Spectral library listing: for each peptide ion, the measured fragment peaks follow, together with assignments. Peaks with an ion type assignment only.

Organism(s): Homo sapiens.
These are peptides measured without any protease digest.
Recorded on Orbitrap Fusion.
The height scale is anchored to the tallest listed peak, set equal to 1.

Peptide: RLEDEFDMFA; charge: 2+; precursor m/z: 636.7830
[120.0807, 0.35] immonium F,[237.1234, 0.12] y2,[514.2623, 0.10] b4,[643.3048, 0.10] b5,[790.3715, 0.04] b6,[905.3999, 0.71] b7,[1036.4390, 1.00] b8,[1183.5099, 0.36] b9
Conf.: 0.99

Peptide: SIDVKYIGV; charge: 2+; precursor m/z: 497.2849
[84.0807, 0.07] immonium K-NH3,[86.0961, 0.34] immonium L/I,[118.0861, 0.07] y1,[136.0756, 0.04] immonium Y,[173.1284, 0.88] a2,[175.1078, 0.09] y2,[201.1235, 0.23] b2,[316.1507, 0.08] b3,[506.2613, 0.15] int. DVKY,[579.3495, 0.09] y5
[678.4177, 0.09] y6,[706.3793, 0.04] b6,[793.4448, 1.00] y7,[819.4625, 0.14] b7,[876.4824, 0.04] b8
Conf.: 0.99

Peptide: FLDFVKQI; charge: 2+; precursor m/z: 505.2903
[84.0802, 0.04] immonium K-NH3,[86.0961, 0.20] immonium L/I,[120.0803, 0.44] immonium F,[132.1017, 0.05] y1,[228.1701, 0.03] int. VK,[233.1644, 0.31] a2,[235.1077, 0.05] int. DF-CO,[242.1500, 0.04] y2-H2O,[243.1340, 0.02] y2-NH3,[260.1603, 0.02] y2
[261.1596, 0.13] b2,[263.1026, 0.07] int. DF,[362.1712, 0.04] int. DFV,[376.1866, 0.10] b3,[388.2554, 0.08] y3,[439.7421, 0.02] b7 2+,[622.3253, 0.03] b5,[634.3925, 0.06] y5,[749.4191, 0.42] y6,[862.5005, 0.04] y7
[878.4760, 0.10] b7,[1009.5697, 1.00] precursor
Conf.: 0.99